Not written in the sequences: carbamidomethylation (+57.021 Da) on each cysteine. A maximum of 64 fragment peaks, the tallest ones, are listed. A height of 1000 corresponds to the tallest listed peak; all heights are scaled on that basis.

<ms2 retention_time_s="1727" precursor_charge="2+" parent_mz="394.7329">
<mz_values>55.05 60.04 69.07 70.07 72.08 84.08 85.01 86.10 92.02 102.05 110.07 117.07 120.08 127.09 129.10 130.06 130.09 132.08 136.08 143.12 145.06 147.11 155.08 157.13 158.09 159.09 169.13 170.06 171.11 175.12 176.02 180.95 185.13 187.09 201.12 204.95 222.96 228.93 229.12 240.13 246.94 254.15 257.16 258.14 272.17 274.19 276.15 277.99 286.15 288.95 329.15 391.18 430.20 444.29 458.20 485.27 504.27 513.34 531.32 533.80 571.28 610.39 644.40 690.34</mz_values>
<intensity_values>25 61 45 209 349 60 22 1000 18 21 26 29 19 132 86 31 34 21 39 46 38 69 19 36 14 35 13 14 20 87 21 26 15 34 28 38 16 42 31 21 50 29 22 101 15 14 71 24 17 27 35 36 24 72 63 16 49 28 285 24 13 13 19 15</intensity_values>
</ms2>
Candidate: SGISGLVR, probability 99%
Modifications: none; Chemical formula: C33H61N11O11; Calculated monoisotopic mass: 787.4552 Da; Error: -5.0 ppm; Intensity explained: 56%; Bonds covered: 5 of 7; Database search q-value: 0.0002; Organism: Nitrospira moscoviensis; Order not fixed by the main ion series: S1-G2, G5-L6
Explained peaks:
  60.04 a1+
  72.08 imm V
  86.10 imm L/I
  117.07 a2+
  143.12 int GI-CO
  145.06 b2+
  158.09 y1-NH3+
  171.11 int GI
  175.12 y1+
  201.12 int IS
  240.13 b3-H2O+
  257.16 y2-NH3+
  258.14 b3+
  274.19 y2+
  444.29 y4+
  531.32 y5+
  644.40 y6+

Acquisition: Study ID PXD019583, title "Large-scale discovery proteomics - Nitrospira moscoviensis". This sample is of Nitrospira moscoviensis origin. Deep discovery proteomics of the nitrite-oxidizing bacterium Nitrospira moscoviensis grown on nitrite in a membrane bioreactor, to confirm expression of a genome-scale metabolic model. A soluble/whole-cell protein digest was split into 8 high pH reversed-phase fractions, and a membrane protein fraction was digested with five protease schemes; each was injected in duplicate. Recorded for this sample: run type: fraction series; strain: M-1; genome: NZ_CP011801.1; material: cells; medium: NOB mineral salts medium with nitrite; setting: membrane bioreactor, steady state; extract: soluble protein fraction, high pH reversed-phase fractionated; fraction: high pH fraction 3. Cleaved with trypsin. The data come from Q Exactive.